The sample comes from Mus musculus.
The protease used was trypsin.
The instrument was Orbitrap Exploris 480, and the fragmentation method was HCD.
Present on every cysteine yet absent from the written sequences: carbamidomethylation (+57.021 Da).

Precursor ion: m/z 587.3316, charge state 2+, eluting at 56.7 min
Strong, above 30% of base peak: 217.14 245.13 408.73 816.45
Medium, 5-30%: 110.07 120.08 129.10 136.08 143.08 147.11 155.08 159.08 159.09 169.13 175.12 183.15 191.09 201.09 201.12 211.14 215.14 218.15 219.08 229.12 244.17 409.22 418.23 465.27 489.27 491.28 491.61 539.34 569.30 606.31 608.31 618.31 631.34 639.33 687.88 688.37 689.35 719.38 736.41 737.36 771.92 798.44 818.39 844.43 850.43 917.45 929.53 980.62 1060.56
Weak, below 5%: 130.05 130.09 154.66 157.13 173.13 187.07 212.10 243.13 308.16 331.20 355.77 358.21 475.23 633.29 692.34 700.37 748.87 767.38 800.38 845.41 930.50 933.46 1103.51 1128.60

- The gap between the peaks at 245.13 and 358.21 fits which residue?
  That is a gap of 113.08, so it matches leucine or isoleucine (L/I) (residue mass 113.08).

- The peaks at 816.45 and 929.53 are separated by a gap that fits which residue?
  That is a gap of 113.08, so it matches leucine or isoleucine (L/I) (residue mass 113.08).

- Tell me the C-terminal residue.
  It is lysine (K).

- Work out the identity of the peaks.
  y1 +K 147.11, y5 491.28, y6 +N(+0.98) 606.31, y7 +I 719.38, y8 +P 816.45, y8 2+ 408.73, y9 +I 929.53, y9 2+ 465.27, y10 +M 1060.56, b2 +IM 245.13, b3 +I 358.21, y1-H2O 129.10, y1-NH3 130.09, y8-H2O 798.44, a2 217.14, int VT-CO 173.13, int IP-CO 183.15, int VT 201.12, int IP 211.14, int IN(+0.98) 229.12

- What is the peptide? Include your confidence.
  IMIPIN(+0.98)GSVTK
Match probability: 99%

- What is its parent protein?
  3'-5' exoribonuclease HELZ2 (Helz2, E9QAM5), residues 1448 to 1458 (other genes whose proteins hold it: 1).